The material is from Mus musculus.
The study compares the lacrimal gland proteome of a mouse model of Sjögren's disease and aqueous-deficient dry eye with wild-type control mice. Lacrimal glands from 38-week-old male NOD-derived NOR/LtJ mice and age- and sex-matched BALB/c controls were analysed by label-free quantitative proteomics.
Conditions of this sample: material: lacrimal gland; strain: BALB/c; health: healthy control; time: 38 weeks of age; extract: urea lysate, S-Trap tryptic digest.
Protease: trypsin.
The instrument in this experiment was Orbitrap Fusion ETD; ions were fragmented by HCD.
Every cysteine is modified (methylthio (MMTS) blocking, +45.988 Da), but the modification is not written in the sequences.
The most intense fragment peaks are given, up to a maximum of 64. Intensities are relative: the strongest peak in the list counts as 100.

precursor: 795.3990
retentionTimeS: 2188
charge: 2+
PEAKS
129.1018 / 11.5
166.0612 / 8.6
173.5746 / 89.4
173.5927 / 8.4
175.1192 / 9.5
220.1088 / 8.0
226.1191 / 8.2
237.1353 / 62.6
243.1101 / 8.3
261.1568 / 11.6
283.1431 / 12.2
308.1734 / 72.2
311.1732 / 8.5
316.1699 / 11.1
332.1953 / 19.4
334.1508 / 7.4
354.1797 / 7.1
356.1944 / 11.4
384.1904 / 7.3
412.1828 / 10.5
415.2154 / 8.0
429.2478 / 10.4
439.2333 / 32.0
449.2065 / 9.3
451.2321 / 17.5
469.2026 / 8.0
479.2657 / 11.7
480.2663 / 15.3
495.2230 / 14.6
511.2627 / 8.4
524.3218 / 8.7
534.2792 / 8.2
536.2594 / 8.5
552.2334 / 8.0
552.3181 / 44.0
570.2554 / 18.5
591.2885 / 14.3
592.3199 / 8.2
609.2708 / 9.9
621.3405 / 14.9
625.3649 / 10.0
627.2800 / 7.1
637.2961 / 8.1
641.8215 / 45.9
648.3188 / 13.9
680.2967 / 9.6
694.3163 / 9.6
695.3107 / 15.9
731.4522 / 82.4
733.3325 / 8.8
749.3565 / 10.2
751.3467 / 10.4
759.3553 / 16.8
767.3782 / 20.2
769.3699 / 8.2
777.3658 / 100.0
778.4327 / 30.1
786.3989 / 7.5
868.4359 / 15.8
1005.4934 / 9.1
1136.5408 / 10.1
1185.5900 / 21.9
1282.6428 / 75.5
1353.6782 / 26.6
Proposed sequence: VHAPPINMESVHMK - fairly confident
Monoisotopic mass: 1588.7854 Da
Precursor error: -1.2 ppm
Intensity explained: 28%
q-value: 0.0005
From protein: Coatomer subunit delta (Arcn1, Q5XJY5)
Protein positions: 264-277
Measured neutral mass: 1588.783 Da
Matched peaks: 129.1018: y1-H2O; 237.1353: b2; 308.1734: b3; 415.2154: y3; 536.2594: y9-NH3^2; 641.8215: y11^2; 648.3188: b12-NH3^2; 786.3989: precursor-H2O^2; 1185.5900: y10; 1282.6428: y11; 1353.6782: y12